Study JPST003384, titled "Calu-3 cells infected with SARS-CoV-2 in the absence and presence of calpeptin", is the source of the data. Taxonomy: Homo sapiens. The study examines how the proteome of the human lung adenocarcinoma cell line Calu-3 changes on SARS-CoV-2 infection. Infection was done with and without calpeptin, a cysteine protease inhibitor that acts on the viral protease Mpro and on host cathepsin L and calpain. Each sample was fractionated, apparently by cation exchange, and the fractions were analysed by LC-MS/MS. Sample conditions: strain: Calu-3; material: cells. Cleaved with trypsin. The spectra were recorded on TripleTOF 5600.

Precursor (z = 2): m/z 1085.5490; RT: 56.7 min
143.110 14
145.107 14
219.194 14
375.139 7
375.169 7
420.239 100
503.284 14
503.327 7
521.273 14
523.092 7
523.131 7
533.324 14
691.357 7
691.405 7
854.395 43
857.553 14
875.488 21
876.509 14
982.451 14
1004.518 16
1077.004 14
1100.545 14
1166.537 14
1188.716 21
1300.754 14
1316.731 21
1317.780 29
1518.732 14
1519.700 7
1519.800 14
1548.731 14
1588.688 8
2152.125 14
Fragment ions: 875.488 -> y9; 1004.518 -> y10; 1316.731 -> y13; 420.239 -> b1; 854.395 -> b5; 982.451 -> b6; 503.284 -> b2-H2O; 1548.731 -> b12-H2O
First choice: [iTRAQ8plex]-DTMSDQALEALSASLGTR [highly likely]
Modified residues: an iTRAQ 8-plex tag on the N-terminus; Calculated monoisotopic mass: 2169.0890 Da; Mass error: -2.6 ppm; Matched intensity: 44%; Backbone bonds with an ion: 5 of 17; Neutral mass: 2169.083 Da